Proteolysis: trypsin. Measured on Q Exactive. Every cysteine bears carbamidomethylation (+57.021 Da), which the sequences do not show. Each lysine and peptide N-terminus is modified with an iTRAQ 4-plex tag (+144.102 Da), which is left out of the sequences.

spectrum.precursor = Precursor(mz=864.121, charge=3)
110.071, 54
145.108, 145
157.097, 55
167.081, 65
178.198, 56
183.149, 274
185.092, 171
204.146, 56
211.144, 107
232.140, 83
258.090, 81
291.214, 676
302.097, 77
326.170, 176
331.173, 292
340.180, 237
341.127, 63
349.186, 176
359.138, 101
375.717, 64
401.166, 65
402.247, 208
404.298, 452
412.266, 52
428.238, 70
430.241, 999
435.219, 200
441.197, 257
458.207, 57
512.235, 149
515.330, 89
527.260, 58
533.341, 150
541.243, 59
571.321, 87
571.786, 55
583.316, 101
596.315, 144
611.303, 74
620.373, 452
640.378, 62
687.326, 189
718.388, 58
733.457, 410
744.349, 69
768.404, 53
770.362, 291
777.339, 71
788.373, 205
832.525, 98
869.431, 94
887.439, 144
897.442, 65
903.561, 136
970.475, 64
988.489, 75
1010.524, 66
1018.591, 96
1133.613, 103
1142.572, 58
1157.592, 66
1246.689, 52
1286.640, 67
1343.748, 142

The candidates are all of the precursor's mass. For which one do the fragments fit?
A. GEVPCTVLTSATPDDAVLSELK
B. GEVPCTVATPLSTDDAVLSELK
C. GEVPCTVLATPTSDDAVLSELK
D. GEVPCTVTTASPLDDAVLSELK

The answer is D. Matched b and y fragment ions: 14 for A, 14 for B, 14 for C and 17 for D.

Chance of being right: 0.99
Annotation:
ion	m/z
tag ion	145.108
internal-SP-CO	157.097
internal-SP-H2O	167.081
internal-PL-CO	183.149
internal-SP	185.092
internal-PL	211.144
internal-PC	258.090
y1	291.214
internal-DDA	302.097
internal-EVP	326.170
b2	331.173
internal-PCT-H2O	341.127
internal-PCT	359.138
internal-DDAV	401.166
a3	402.247
y2	404.298
b3	430.241
internal-PLDD	441.197
internal-VPCT	458.207
internal-PLDDA	512.235
y3-H2O	515.330
y3	533.341
internal-PLDDAV	611.303
y4	620.373
b5	687.326
y5	733.457
b6-H2O	770.362
b6	788.373
y6	832.525
b7-H2O	869.431
b7	887.439
y7	903.561
b8-H2O	970.475
b8	988.489
y8	1018.591
y9	1133.613
b10-H2O	1142.572
y10	1246.689
y11	1343.748